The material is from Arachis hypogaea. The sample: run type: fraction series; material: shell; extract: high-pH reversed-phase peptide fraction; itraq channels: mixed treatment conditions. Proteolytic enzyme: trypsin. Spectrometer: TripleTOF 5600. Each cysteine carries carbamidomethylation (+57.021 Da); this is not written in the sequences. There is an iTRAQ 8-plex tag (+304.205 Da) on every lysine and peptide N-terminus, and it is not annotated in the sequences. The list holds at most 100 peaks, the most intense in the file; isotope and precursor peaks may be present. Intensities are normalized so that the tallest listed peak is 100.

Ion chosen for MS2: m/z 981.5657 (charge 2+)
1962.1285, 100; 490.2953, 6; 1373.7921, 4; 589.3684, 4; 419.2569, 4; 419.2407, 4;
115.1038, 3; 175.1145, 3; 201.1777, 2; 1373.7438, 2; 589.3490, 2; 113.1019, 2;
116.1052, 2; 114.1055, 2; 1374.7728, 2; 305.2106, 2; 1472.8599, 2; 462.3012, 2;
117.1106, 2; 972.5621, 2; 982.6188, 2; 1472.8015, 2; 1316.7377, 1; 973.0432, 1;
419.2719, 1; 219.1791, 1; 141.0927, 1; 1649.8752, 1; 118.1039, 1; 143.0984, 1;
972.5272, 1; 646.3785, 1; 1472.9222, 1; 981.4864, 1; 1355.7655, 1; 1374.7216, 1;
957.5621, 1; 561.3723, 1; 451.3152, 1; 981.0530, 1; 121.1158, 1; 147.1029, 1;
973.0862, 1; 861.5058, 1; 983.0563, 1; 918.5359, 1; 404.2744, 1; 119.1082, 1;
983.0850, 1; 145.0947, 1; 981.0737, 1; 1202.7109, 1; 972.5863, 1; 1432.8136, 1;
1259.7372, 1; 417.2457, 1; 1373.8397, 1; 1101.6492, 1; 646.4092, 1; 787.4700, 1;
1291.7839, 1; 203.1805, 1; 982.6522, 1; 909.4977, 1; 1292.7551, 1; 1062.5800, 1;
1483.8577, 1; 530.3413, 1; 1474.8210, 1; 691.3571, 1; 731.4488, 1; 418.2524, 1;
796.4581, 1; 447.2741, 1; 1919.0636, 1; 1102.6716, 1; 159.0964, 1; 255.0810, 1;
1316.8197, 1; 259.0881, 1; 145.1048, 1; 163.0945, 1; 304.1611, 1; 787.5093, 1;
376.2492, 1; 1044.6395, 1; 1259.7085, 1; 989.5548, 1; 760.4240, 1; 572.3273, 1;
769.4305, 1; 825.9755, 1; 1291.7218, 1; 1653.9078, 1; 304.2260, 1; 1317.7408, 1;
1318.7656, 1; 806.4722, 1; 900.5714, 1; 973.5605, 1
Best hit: NAVGGGTGSGLGSLLLER, highly likely, 90%
Mods: only the fixed ones
Chemical formula: C76[13C]7H144N25[15N]O28
Calculated mass: 1961.0849 Da
Matched intensity: 22%
Cleavages seen: 13 of 17
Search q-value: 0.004
Neutral mass: 1961.117 Da
Termini: one end was not made by the enzyme
Residues the ladder does not order: G8-S9, G12-L14, E17-R18
Annotation:
113.10 tag reporter
114.11 tag reporter
115.10 tag reporter
116.11 tag reporter
117.11 tag reporter
118.10 tag reporter
119.11 tag reporter
121.12 tag reporter
304.16 y2
417.25 y3
419.26 b1
462.30 a2
490.30 b2
530.34 y4
561.37 a3
572.33 b3-NH3
589.37 b3
646.38 b4
760.42 b6
787.47 y7
900.57 y8
957.56 y9
972.53 p-H2O²⁺
973.04 p-NH3²⁺
1101.65 y11
1259.71 y13
1316.74 y14
1317.74 y14 isotope
1373.74 y15
1472.80 y16